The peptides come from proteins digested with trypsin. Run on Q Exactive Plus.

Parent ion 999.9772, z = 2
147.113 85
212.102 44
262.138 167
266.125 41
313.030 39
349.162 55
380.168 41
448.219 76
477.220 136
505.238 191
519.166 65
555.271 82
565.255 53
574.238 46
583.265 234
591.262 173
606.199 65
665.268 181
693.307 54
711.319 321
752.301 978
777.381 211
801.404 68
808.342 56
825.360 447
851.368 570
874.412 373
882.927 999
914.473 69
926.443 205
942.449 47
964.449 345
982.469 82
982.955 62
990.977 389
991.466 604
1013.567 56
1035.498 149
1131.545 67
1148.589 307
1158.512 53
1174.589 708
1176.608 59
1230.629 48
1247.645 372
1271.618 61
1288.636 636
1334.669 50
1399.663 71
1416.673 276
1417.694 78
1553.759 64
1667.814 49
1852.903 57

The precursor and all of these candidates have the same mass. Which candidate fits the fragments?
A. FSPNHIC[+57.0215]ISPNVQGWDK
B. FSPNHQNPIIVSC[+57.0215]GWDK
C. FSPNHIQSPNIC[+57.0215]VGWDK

Option: B; peptide: FSPNHQNPIIVSC[+57.0215]GWDK. Count of matched b and y ions: 11 for A, 23 for B and 12 for C.

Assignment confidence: confident, 99%
Peak identities:
| m/z | ion |
|---|---|
| 147.11 | y1 |
| 212.10 | PN internal |
| 262.14 | y2 |
| 266.13 | HQ internal |
| 349.16 | PNH internal |
| 380.17 | NHQ internal |
| 448.22 | y3 |
| 477.22 | PNHQ internal |
| 505.24 | y4 |
| 519.17 | C[+57.0215]GWD internal |
| 565.26 | b5-H2O |
| 583.27 | b5 |
| 591.26 | PNHQN internal |
| 665.27 | y5 |
| 693.31 | b6-H2O |
| 711.32 | b6 |
| 752.30 | y6 |
| 777.38 | y13(2+) |
| 808.34 | b7-NH3 |
| 825.36 | b7 |
| 851.37 | y7 |
| 874.41 | y15-NH3(2+) |
| 882.93 | y15(2+) |
| 926.44 | y16(2+) |
| 964.45 | y8 |
| 990.98 | prec-H2O(2+) |
| 991.47 | prec-NH3(2+) |
| 1035.50 | b9 |
| 1131.55 | b10-NH3 |
| 1148.59 | b10 |
| 1174.59 | y10 |
| 1230.63 | b11-NH3 |
| 1247.65 | b11 |
| 1271.62 | y11-NH3 |
| 1288.64 | y11 |
| 1334.67 | b12 |
| 1399.66 | y12-NH3 |
| 1416.67 | y12 |
| 1553.76 | y13 |
| 1667.81 | y14 |